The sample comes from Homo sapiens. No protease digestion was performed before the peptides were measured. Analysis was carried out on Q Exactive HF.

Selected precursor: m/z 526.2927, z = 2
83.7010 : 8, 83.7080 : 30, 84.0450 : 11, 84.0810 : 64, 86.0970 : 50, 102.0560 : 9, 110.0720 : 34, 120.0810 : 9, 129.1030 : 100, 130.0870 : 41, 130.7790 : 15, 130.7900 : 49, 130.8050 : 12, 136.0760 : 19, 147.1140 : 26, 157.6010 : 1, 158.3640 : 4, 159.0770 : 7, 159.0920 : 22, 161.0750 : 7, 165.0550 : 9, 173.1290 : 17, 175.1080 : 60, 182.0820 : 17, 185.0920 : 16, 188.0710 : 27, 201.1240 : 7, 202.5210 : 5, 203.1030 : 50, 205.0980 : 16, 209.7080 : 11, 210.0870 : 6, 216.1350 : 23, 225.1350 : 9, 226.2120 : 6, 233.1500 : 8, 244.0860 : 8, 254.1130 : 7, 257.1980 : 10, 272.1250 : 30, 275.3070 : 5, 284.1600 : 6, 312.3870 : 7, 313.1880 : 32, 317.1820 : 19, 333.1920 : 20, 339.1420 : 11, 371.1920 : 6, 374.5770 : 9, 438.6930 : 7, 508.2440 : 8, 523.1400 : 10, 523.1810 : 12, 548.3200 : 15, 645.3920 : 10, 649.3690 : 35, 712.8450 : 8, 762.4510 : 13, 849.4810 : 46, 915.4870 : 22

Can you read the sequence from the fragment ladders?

The precursor's neutral mass is 1050.571 Da, given m/z 526.2927 and charge 2+.

y ions in order from the C-terminus, measured from water plus a proton (19.018):
y1 205.0980: +186.0802 = W
y2 333.1920: +128.0940 = K
y4 548.3200: +215.1280 = perhaps K + S (order unknown)
y5 649.3690: +101.0490 = T
y6 762.4510: +113.0820 = L/I
y7 849.4810: +87.0300 = S
Spacing between the final y ion and MH+: 202.10 = perhaps A + M, or C + V, or T + T (order unknown)

Sequence with mass gaps: (202.10 Da)SLT(215.1280 Da)KW. I and L are not distinguished.

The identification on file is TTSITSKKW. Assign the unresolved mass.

202.10: TT, 202.095 by calculation
215.1280: SK, 215.127 by calculation
Calculated mass 1050.571 Da; observed 1050.571 Da.

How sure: secure
Peak assignments:
205.0980  y1
333.1920  y2
548.3200  y4
649.3690  y5
762.4510  y6
849.4810  y7
203.1030  b2
185.0920  b2-H2O
272.1250  b3-H2O
175.1080  a2
317.1820  int. TSK
84.0810  K-NH3 immonium
86.0970  L/I immonium
159.0920  W immonium